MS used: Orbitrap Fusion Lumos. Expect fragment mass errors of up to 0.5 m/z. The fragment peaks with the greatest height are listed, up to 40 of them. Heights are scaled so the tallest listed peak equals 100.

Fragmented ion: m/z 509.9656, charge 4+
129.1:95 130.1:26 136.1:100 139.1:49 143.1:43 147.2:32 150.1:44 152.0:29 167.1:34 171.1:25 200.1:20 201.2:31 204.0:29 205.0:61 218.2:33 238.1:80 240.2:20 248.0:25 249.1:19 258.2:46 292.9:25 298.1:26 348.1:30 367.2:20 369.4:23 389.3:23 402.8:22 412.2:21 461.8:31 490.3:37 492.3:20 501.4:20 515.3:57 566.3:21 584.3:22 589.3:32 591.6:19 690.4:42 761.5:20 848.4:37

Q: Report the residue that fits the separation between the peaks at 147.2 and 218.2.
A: A gap of 71.0 fits alanine (A), residue mass 71.0.

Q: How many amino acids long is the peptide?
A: 18 amino acid residues.

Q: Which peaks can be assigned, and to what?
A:
129.1 y1-H2O+
147.2 y1+
167.1 b2-H3PO4+
200.1 y2-H2O+
218.2 y2+
238.1 b3-H3PO4+
258.2 y5++
292.9 y6-H3PO4++
367.2 b4-H3PO4+ or b7-H3PO4++
501.4 y13+++
515.3 y5+
566.3 b6-H3PO4+
584.3 y6-H3PO4+
761.5 b14-H3PO4++

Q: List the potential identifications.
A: S(+79.97)PAEAKS(+79.97)PAEVKS(+79.97)PAEAK (99%)

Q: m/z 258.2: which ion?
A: m/z: 258.2 | Ion: y5++ | Description: the last 5 residues (PAEAK), charge 2+

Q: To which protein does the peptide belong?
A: Neurofilament heavy polypeptide (Nefh, P19246), residues 691 to 708.

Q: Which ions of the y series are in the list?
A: y1, y2, y5 and y13.